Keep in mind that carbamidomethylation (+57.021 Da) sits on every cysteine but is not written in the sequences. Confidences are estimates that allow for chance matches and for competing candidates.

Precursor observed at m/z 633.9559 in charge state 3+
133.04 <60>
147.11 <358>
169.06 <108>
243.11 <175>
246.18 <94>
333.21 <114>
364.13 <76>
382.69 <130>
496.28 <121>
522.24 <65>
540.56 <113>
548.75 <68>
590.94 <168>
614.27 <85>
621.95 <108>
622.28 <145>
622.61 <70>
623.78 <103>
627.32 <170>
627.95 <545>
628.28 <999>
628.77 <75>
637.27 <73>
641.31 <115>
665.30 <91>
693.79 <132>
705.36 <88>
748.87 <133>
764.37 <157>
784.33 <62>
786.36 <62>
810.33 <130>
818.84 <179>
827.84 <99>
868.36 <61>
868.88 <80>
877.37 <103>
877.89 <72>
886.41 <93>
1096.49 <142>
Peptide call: EGGCSKGKGGSMHMYSVK
Confidence in the match: 0.99
PTMs: only the fixed ones
Formula: C77H126N24O26S3
Calculated mass: 1898.8437 Da
Error: +1.1 ppm
Share of listed intensity explained: 75%
Order taken from the database: G2-C4, G7-K8, G9-M12
Fragment annotation:
| m/z | ion |
|---|---|
| 628.28 | parent-NH3+++ |
| 627.95 | parent-H2O+++ |
| 147.11 | y1+ |
| 818.84 | b16-H2O++ |
| 627.32 | y5+ |
| 590.94 | y17+++ |
| 764.37 | y6+ |
| 1096.49 | y10+ |
| 748.87 | y14++ |
| 693.79 | b14-H2O++ |
| 382.69 | y6++ |
| 496.28 | y4+ |
| 641.31 | y12++ |
| 333.21 | y3+ |
| 169.06 | b2-H2O+ |
| 877.37 | b17++ |
| 827.84 | b16++ |
| 246.18 | y2+ |
| 705.36 | y13++ |
| 637.27 | b13++ |
| 548.75 | y10++ |
| 786.36 | b8-H2O+ |
| 784.33 | b15++ |
| 868.36 | b17-H2O++ |
| 133.04 | C(cam) immonium |

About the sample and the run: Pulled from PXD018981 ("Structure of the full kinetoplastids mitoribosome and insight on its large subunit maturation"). The study's record names Leishmania tarentolae and Trypanosoma cruzi cruzi. Cleaved with trypsin. The experiment used Q Exactive as its mass spectrometer.